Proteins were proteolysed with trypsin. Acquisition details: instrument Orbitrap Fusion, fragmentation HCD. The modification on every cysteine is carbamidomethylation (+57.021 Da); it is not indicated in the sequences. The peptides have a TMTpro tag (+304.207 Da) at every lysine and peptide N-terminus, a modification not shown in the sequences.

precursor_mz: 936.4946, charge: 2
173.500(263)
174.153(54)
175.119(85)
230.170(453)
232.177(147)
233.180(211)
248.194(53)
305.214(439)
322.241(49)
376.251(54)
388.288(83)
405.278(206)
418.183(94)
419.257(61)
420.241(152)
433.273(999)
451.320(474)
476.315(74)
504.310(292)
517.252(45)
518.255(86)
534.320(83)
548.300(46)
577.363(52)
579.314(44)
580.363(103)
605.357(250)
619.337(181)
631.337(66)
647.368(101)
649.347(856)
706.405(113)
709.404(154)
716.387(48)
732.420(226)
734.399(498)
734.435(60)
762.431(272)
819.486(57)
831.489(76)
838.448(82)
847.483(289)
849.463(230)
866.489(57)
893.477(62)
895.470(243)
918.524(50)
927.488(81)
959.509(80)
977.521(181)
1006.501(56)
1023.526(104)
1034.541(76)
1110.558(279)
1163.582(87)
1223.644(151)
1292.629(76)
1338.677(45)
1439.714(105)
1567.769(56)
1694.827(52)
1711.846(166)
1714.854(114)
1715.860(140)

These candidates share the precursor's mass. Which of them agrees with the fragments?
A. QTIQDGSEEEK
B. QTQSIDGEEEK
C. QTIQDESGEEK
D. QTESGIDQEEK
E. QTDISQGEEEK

QTDISQGEEEK, listed as E. The b and y ions that match come to 11 for A, 13 for B, 9 for C, 9 for D and 19 for E.

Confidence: confident, 99%
Assigned peaks: y(1) +K = 451.320, y(2) +E = 580.363, y(3) +E = 709.404, y(4) +E = 838.448, y(5) +G = 895.470, y(6) +Q = 1023.526, y(7) +S = 1110.558, y(8) +I = 1223.644, y(9) +D = 1338.677, y(10) +T = 1439.714, b(1) +Q = 433.273, b(2) +T = 534.320, b(3) +D = 649.347, b(4) +I = 762.431, b(5) +S = 849.463, b(6) +Q = 977.521, b(7) +G = 1034.541, b(8) +E = 1163.582, b(9) +E = 1292.629, y(6)-NH3 = 1006.501, b(3)-H2O = 631.337, b(6)-H2O = 959.509, a(1) = 405.278, a(4) = 734.435, precursor-H2O++ = 927.488, tag ion = 305.214